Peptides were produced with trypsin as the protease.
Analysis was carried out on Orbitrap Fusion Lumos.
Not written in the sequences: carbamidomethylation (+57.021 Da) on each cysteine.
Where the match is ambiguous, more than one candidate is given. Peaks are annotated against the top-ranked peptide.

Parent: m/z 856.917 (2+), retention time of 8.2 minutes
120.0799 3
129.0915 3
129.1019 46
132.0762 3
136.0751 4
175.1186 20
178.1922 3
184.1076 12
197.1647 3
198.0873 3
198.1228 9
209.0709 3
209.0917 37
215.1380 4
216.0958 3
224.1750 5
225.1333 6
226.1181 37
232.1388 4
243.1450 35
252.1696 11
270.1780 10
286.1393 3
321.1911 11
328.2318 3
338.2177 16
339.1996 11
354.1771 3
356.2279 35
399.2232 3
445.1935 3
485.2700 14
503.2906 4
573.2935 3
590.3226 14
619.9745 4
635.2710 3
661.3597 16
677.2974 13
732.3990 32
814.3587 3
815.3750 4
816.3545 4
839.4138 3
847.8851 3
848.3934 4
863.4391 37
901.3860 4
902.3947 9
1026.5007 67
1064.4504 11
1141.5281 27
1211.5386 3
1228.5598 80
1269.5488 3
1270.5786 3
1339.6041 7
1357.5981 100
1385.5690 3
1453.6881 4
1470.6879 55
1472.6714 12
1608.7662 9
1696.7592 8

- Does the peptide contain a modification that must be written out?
  None to report.

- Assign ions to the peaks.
  y1 +R = 175.12 | y4 +SQL = 503.29 | y5 +S = 590.32 | y6 +A = 661.36 | y7 +A = 732.40 | y8 +M = 863.44 | y9 +Y = 1026.50 | y10 +D = 1141.53 | y11 +S = 1228.56 | y12 +E = 1357.60 | y13 +L = 1470.69 | b2 +NK = 243.15 | b3 +L = 356.23 | b4 +E = 485.27 | y5-NH3 = 573.29 | y11-NH3 = 1211.54 | b2-H2O = 225.13 | b2-NH3 = 226.12 | b3-H2O = 338.22 | b3-NH3 = 339.20 | a3 = 328.23 | internal-SQ-H2O = 198.09 | internal-SQ = 216.10 | internal-LESD = 445.19 | imm. Y = 136.08

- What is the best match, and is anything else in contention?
  NKLESDYMAASSQLR (prob. 99%)

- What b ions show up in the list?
  b2, b3 and b4.

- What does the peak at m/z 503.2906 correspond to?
  At m/z 503.2906: y4, corresponding to the last 4 residues (SQLR), charge 1+.

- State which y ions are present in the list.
  y1, y4, y5, y6, y7, y8, y9, y10, y11, y12 and y13.

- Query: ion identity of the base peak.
  m/z 1357.5981 is due to y12, that is, the last 12 residues (ESDYMAASSQLR), charge 1+.